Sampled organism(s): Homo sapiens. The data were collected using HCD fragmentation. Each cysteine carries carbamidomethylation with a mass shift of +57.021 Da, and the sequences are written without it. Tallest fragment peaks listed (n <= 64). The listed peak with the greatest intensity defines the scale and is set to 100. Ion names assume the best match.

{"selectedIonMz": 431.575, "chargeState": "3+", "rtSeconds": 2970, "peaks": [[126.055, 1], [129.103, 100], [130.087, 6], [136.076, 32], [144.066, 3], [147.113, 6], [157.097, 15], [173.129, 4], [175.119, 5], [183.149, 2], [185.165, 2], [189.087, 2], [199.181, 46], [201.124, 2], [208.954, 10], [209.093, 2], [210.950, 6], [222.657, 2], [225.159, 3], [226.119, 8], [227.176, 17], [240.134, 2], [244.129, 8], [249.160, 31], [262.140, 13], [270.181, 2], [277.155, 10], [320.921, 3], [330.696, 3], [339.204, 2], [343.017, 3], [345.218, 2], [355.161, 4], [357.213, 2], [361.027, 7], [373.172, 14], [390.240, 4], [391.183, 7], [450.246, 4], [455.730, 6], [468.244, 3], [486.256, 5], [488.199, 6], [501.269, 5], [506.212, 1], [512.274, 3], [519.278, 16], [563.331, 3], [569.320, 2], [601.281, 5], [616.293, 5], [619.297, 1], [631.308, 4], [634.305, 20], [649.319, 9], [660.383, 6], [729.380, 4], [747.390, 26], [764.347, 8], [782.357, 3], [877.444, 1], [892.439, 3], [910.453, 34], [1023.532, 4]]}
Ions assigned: y_1+ at 147.113, y_2+ at 262.140, y_3+ at 391.183, y_4+ at 519.278, y_5+ at 634.305, y_6+ at 747.390, y_7+ at 910.453, y_7++ at 455.730, y_8+ at 1023.532, y_8++ at 512.274, b_2+ at 157.097, b_3+ at 270.181, y_1-NH3+ at 130.087, y_2-H2O+ at 244.129, y_3-H2O+ at 373.172, y_4-H2O+ at 501.269, y_5-H2O+ at 616.293, y_6-H2O+ at 729.380, y_7-H2O+ at 892.439, a_2+ at 129.103, internal-LL-CO at 199.181, internal-LL at 227.176, internal-LY-CO at 249.160, internal-LY at 277.155, internal-LDK at 357.213, internal-LLY at 390.240, internal-LDKE at 486.256, internal-DKED at 488.199, imm. Y at 136.076
Sequence: GVLLYLDKEDK
Certainty: very strong, 99%
PTMs: none | Chemical formula: C59H97N13O19 | Monoisotopic mass: 1291.7024 Da | Matched intensity: 78% | Cleavages seen: 9 of 10 | Organism: Homo sapiens